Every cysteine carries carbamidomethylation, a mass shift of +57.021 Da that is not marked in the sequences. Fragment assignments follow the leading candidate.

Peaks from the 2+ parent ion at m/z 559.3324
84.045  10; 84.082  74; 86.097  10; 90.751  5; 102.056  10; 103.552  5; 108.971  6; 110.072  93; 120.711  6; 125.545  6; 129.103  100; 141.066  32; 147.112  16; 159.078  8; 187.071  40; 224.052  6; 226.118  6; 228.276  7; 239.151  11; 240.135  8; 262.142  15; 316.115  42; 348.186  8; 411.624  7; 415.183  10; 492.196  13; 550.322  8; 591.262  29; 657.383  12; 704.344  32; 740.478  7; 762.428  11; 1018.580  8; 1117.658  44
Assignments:
147.112  y1 +K
348.186  y3 +SN
762.428  y7
657.383  b6
129.103  y1-H2O
239.151  b2-H2O
240.135  b2-NH3
550.322  precursor-H2O++
1117.658  precursor
84.045  Q-NH3 immonium
84.082  K-NH3 immonium
86.097  L/I immonium
Best match: KQVTISISNK (prob. 90%)
Mods: none
Elemental formula: C48H88N14O16
Theoretical neutral mass: 1116.6503 Da
Precursor error: -0.0 ppm
Share of listed intensity explained: 44%

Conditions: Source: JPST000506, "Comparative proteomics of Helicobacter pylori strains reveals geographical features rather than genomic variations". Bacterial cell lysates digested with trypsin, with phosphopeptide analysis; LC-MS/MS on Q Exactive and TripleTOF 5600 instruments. Enzyme used for proteolysis: trypsin.